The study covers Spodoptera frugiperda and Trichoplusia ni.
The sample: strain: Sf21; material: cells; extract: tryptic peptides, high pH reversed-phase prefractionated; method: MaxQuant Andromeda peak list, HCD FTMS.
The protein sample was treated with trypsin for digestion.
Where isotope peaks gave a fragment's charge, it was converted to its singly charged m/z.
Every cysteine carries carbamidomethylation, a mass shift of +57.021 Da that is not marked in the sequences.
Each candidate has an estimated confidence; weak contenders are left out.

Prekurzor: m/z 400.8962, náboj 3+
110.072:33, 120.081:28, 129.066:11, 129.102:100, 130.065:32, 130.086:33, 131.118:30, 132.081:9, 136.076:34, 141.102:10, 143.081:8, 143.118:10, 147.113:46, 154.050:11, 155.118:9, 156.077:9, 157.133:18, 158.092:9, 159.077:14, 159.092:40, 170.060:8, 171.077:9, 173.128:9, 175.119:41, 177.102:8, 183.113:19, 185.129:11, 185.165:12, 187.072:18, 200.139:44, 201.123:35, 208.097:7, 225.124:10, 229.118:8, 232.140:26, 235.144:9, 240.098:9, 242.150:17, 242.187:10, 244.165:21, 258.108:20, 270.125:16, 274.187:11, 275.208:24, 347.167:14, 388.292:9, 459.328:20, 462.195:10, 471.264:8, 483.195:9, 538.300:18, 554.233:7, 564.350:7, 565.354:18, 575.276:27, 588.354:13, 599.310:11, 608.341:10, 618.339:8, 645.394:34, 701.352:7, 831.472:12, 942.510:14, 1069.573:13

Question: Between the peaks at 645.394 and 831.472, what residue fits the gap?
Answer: Measured gap 186.078 versus residue mass 186.079: a match to tryptophan (W).

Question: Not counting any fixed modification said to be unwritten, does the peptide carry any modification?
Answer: No, none to report.

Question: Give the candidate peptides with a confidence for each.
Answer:
1. LQQWGEALKK, confident

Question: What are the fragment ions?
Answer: 129.102 (y1-H2O) | 130.086 (y1-NH3) | 147.113 (y1) | 159.092 (Imm-W) | 225.124 (b2-NH3) | 240.098 (GEA-H2O internal) | 242.150 (b2) | 258.108 (GEA internal) | 275.208 (y2) | 388.292 (y3) | 459.328 (y4) | 471.264 (y8-H2O++) | 645.394 (y6) | 831.472 (y7) | 942.510 (y8-NH3) | 1069.573 (y9-H2O)

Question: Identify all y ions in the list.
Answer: y1, y2, y3, y4, y6 and y7.

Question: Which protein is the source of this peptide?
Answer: N-alpha-acetyltransferase 15, NatA auxiliary subunit (LOC118271157, A0A9R0DSH6, Spodoptera frugiperda), residues 498 to 507; it is shared, with other genes numbering 2.